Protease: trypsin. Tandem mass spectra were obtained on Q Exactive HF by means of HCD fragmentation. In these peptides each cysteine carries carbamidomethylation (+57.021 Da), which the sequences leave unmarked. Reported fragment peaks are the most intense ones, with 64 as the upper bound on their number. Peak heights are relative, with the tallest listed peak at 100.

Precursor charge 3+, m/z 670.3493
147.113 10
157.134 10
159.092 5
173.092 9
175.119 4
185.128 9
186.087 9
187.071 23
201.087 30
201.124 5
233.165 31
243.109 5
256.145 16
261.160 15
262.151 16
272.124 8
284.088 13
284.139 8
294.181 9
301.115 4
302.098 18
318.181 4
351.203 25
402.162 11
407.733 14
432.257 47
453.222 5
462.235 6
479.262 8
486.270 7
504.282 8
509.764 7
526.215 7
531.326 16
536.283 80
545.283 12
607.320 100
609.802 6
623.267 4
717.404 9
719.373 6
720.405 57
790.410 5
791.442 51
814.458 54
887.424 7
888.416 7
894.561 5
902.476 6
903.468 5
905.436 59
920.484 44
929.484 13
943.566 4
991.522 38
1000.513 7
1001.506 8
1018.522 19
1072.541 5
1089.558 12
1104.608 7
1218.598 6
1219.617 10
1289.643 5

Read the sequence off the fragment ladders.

In neutral form, the 3+ precursor at m/z 670.3493 has a mass of 2008.026 Da.

y series, C-terminal end first, starting from the mass of water plus a proton (19.018):
y1 147.113: +128.095 = K
y2 294.181: +147.068 = F
y3 351.203: +57.022 = G
y4 479.262: +128.059 = Q
y5 536.283: +57.021 = G
y6 607.320: +71.037 = A
y7 720.405: +113.085 = L/I
y8 791.442: +71.037 = A
y9 920.484: +129.042 = E
y10 991.522: +71.038 = A
y11 1104.608: +113.086 = L/I
MH+ exceeds the last y ion by 904.43, corresponding to an open gap

The b series goes from the N-terminus, and its starting value is a proton (1.007):
b2 261.160: +260.153 = a gap that may be F + L/I (this step gives no order)
b3 318.181: +57.021 = G
b5 504.282: +186.101 = a gap that may be S + V (this step gives no order)
b7 719.373: +215.091 = a gap that may be N + T, or Q + S (this step gives no order)
b8 790.410: +71.037 = A
b9 905.436: +115.026 = D
b10 1018.522: +113.086 = L/I
b11 1089.558: +71.036 = A
b12 1218.598: +129.040 = E
b13 1289.643: +71.045 = A

Result: [260.153 Da]G[186.101 Da][215.091 Da]ADLAEALAGQGFK, incomplete where a mass is shown. L = Leu or Ile.

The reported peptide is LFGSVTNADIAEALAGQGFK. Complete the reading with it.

LF accounts for the 260.153 gap (calc. 260.152).
SV accounts for the 186.101 gap (calc. 186.100).
TN accounts for the 215.091 gap (calc. 215.091).
Peptide mass: 2008.027 Da (calculated).

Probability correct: 99%
Ion assignments: y1 (147.113); internal-IA-CO (157.134); internal-AE-CO (173.092); internal-IA (185.128); internal-NA (186.087); internal-AD (187.071); internal-AE (201.087); internal-VT (201.124); a2 (233.165); internal-GQG (243.109); b2 (261.160); internal-AEA (272.124); y2 (294.181); internal-NAD (301.115); b3 (318.181); y3 (351.203); internal-TNAD (402.162); y4-NH3 (462.235); y4 (479.262); b5-H2O (486.270); b5 (504.282); y5 (536.283); y6 (607.320); b7 (719.373); y7 (720.405); b8 (790.410); y8 (791.442); b9-H2O (887.424); b9-NH3 (888.416); y9-H2O (902.476); b9 (905.436); y9 (920.484); y10 (991.522); b10-H2O (1000.513); b10 (1018.522); b11-NH3 (1072.541); b11 (1089.558); y11 (1104.608); b12 (1218.598); b13 (1289.643)